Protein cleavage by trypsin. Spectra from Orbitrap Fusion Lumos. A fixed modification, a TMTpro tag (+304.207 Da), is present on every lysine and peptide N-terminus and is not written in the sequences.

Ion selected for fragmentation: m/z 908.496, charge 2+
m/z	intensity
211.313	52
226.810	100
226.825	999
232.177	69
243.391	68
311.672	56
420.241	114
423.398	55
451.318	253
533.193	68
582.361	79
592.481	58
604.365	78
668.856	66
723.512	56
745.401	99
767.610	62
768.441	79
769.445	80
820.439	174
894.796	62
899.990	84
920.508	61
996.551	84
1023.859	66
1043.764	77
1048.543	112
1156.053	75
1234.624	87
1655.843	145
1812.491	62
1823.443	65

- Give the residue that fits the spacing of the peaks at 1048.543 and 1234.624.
  The gap comes to 186.081. The residue that fits is tryptophan (W), residue mass 186.079.

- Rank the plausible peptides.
  DIATN[+0.9840]VEWMK
Confidence in the match: confident, 98%
Other candidates: none found

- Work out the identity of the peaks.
  420.241 (b1) | 451.318 (y1) | 582.361 (y2) | 604.365 (b3) | 768.441 (y3) | 820.439 (b5) | 899.990 (prec-NH3^2) | 996.551 (y5) | 1048.543 (b7) | 1234.624 (b8)

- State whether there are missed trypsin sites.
  There are none.

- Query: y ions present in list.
  y1, y2, y3 and y5.

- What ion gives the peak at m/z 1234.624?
  The ion b8 gives the peak at m/z 1234.624; it corresponds to the first 8 residues (DIATNVEW), charge 1+.

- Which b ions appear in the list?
  b1, b3, b5, b7 and b8.